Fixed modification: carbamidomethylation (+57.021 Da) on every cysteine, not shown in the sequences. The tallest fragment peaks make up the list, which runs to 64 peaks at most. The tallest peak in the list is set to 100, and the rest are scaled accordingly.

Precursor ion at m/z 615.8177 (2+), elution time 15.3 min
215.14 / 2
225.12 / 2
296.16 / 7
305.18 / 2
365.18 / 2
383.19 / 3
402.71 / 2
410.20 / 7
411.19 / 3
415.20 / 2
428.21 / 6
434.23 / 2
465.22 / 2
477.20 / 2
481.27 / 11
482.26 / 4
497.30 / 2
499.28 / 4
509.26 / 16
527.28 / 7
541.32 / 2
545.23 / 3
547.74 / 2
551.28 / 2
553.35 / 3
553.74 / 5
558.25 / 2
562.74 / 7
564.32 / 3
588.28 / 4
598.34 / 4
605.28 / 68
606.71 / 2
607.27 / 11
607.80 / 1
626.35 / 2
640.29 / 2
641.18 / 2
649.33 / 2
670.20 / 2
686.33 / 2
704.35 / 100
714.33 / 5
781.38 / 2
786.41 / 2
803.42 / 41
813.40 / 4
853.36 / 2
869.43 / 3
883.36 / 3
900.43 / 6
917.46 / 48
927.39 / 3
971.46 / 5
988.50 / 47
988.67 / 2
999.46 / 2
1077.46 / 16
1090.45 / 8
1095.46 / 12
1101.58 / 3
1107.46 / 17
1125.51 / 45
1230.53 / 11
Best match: ELANVVGNESAK
Conf.: almost certain, 99%
Other possibilities: none in contention
Theoretical neutral mass: 1229.6252 Da
Mass error: -3.5 ppm
Matched intensity: 62%
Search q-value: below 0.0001
From protein: phenylalanine--tRNA ligase (PDIGIT_LOCUS7773, A0A9W4UGQ9)
Protein positions: 104-115
Organism: Periconia digitata
Neutral mass: 1229.621 Da
Peaks accounted for: y7 (704.35), y6 (605.28), y9 (917.46), y10 (988.50), y8 (803.42), b5-H2O (509.26), b4-H2O (410.20), b5 (527.28), b3-H2O (296.16), b4 (428.21), y9-NH3 (900.43), y10-NH3 (971.46), b4-NH3 (411.19), y11 (1101.58), a2 (215.14), y4 (434.23), b6 (626.35), y7-H2O (686.33), y3 (305.18)

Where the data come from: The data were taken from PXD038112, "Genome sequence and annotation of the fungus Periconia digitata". Source species: Periconia digitata. Experimental condition: strain: Y3 (CNCM I-4278); material: mycelium. Digest: trypsin. Acquisition was done on timsTOF Pro.